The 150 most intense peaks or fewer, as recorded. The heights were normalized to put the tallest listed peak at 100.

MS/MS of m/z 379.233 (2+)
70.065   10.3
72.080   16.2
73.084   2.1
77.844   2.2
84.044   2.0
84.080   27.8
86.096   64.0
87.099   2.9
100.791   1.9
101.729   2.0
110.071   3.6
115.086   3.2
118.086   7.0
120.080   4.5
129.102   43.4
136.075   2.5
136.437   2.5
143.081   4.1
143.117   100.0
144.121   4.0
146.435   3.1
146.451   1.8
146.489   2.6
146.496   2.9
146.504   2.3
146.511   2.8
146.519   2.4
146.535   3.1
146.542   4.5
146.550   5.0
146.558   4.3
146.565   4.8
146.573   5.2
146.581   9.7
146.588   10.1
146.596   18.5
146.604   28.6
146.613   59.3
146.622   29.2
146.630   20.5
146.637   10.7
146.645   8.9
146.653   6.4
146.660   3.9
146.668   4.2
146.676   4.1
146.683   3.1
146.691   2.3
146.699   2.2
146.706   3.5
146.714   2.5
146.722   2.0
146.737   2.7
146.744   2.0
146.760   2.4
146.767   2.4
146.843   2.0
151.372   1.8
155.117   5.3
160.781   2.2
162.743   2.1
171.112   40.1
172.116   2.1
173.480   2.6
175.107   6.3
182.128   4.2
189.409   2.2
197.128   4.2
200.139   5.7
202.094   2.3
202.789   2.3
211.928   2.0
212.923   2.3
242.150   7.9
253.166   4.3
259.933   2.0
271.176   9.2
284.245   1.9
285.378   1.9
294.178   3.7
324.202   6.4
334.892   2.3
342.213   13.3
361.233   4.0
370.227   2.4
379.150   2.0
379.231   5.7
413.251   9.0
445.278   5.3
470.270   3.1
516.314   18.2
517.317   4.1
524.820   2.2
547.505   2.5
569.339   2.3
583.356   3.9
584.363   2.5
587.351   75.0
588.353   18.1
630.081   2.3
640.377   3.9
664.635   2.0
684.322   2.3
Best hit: GLAAKAAGV (0.98)
Mods: none | Bonds covered: 5 of 8
Peak labels: 143.117: a2, 587.351: y7, 86.096: immonium L/I, 171.112: b2, 84.080: immonium K-17, 516.314: y6, 588.353: y7 M+1, 72.080: immonium V, 342.213: internal AAKA, 271.176: internal AAK, 242.150: b3, 118.086: y1, 175.107: y2, 379.231: precursor^2, 200.139: internal AK, 445.278: y5, 517.317: y6 M+1, 143.081: internal AA, 144.121: a2 M+1, 640.377: b8, 583.356: b7, 294.178: y7^2, 115.086: internal AA-28, 87.099: immonium L/I M+1, 584.363: b7 M+1, 370.227: precursor-18^2, 172.116: b2 M+1, 73.084: immonium V M+1

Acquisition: The sample derives from Homo sapiens. Conditions of this sample: run type: fraction series; strain: SK-N-MC expressing HLA-A*02:01; material: cells; health: Ewing sarcoma; treatment: interferon gamma; dose: 100 IU/mL; time: 24 h; extract: HLA class I peptides (bb7.2 immunoprecipitation); fraction: 1. Peptides analyzed as is, no protease digest. Precursors were fragmented using HCD; instrument: Orbitrap Fusion.